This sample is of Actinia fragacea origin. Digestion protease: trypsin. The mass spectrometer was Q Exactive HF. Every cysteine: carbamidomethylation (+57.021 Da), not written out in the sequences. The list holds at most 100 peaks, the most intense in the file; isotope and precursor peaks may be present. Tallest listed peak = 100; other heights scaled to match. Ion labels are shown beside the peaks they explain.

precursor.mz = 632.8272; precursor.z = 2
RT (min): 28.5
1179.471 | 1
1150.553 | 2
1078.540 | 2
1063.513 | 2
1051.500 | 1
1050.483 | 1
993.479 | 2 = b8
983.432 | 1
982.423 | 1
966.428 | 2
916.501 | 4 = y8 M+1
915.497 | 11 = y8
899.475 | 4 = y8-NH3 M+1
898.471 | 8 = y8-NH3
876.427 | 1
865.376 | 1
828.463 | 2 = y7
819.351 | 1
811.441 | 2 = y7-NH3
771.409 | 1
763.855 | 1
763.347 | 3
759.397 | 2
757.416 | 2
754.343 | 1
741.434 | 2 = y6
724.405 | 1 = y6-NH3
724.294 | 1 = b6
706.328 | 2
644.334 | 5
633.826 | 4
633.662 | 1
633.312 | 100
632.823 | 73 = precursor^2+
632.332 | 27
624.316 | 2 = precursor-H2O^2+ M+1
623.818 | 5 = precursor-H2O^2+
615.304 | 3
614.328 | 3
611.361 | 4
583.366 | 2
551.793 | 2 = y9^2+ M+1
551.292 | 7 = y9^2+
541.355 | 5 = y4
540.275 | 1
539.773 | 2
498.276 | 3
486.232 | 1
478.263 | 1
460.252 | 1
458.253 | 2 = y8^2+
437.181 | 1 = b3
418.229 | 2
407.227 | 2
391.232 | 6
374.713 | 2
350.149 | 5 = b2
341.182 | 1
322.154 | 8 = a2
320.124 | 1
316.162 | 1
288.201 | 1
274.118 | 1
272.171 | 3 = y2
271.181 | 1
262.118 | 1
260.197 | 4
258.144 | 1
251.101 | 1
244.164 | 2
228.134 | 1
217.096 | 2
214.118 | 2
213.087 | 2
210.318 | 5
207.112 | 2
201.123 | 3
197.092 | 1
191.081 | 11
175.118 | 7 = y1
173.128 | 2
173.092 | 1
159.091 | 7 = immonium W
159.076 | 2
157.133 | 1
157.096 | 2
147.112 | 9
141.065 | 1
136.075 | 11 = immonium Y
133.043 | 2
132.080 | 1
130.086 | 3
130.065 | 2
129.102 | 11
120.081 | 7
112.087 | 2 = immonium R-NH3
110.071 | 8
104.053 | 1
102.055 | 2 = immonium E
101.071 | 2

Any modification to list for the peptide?
No, none.

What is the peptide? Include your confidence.
YWSSAEIRPR, probability 0.99

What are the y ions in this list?
y1, y2, y4, y6, y7, y8 and y9.

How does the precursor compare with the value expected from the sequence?
Computed m/z 632.8253, giving +3.0 ppm error.

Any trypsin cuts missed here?
It has none.

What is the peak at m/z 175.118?
You are looking at y1 at m/z 175.118, which corresponds to the last residue (R), charge 1+.